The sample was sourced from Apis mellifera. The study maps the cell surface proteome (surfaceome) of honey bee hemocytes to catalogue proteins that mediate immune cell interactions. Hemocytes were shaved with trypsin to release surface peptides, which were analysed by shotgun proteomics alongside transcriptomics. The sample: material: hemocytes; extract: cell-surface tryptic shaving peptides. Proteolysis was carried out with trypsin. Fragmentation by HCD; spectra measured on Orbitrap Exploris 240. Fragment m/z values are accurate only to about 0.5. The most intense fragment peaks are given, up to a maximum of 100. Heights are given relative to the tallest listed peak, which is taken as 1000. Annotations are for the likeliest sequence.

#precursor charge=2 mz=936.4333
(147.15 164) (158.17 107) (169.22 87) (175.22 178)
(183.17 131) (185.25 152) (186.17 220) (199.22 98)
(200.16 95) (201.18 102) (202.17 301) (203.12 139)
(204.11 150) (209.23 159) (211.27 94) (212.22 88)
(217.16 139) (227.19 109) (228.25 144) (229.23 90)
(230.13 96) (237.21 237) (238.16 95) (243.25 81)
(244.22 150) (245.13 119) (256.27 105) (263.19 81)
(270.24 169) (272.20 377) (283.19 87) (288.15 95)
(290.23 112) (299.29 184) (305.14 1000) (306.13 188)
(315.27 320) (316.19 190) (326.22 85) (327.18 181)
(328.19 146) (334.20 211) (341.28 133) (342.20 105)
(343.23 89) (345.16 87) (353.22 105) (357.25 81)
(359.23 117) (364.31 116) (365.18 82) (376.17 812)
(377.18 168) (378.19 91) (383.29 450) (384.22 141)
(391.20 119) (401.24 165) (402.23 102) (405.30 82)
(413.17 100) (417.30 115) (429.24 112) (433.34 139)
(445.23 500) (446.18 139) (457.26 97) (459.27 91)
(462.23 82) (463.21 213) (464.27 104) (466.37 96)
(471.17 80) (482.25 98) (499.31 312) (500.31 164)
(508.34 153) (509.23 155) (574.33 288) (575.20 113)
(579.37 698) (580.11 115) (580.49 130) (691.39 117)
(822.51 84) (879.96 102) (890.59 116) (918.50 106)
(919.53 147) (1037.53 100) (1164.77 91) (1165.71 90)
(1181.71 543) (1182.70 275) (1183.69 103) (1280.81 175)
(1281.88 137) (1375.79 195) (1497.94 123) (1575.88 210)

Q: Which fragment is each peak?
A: {"147.15": "y1 +K", "383.29": "y3 +HV", "482.25": "y4 +V", "579.37": "y5 +P", "822.51": "y7 +NE", "1037.53": "y9 +TN", "1181.71": "y11 +GS", "1280.81": "y12 +V", "305.14": "b2 +(+42.01)-MM", "376.17": "b3 +A", "463.21": "b4 +S", "228.25": "y2-18", "919.53": "y8-17", "445.23": "b4-18", "574.33": "b5-18", "691.39": "b6 or y6-17", "918.50": "y8-18 or b9-18", "377.18": "b3 M+1", "384.22": "y3 M+1", "446.18": "b4-18 M+1", "575.20": "b5-18 M+1", "1182.70": "y11 M+1", "1281.88": "y12 M+1"}

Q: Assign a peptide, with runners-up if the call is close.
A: (+42.01)-MMASEVGSTNNEPVHVK
Estimated confidence: 99%

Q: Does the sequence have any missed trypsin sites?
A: The peptide contains none.

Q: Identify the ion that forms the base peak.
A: m/z 305.14 is identified as b2, representing the first 2 residues (MM), charge 1+.

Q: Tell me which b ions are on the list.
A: b2, b3 and b4.